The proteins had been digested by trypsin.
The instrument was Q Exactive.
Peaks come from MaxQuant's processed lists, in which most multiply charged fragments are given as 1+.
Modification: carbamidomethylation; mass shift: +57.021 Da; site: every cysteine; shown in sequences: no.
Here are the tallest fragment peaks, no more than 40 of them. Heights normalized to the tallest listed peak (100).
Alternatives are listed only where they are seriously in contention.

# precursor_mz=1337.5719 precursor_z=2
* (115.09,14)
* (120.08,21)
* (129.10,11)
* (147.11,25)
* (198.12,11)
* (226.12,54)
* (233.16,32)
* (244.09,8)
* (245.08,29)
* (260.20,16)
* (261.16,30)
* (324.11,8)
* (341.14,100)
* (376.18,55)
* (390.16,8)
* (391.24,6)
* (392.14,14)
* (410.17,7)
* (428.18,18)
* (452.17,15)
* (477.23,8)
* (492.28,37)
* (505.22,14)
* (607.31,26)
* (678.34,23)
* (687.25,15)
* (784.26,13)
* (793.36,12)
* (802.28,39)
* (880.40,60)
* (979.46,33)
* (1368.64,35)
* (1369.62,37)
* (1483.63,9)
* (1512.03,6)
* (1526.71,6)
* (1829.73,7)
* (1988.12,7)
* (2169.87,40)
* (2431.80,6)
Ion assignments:
imm F: 120.08
y1-H2O: 129.10
y1: 147.11
internal-PQ-CO: 198.12
internal-PQ: 226.12
a2: 233.16
internal-QD: 244.09
internal-DE: 245.08
y2: 260.20
b2: 261.16
internal-PQD: 341.14
b3: 376.18
internal-PYE: 390.16
y3: 391.24
internal-FDE: 392.14
internal-PQDS: 428.18
a4: 477.23
y4: 492.28
b4: 505.22
y5: 607.31
y6: 678.34
y7: 793.36
y8: 880.40
y9: 979.46
y12: 1368.64
y13: 1483.63
y17: 1829.73
y20: 2169.87
Top candidate: IFDEPQDSGSDDPYEVSDADTMIK [very high]
Modifications: none | Formula: C113H168N26O47S | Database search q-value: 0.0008 | Measured neutral mass: 2673.129 Da | Stretches of unproven order: I1-F2, P5-D7, S8-D11, P13-E15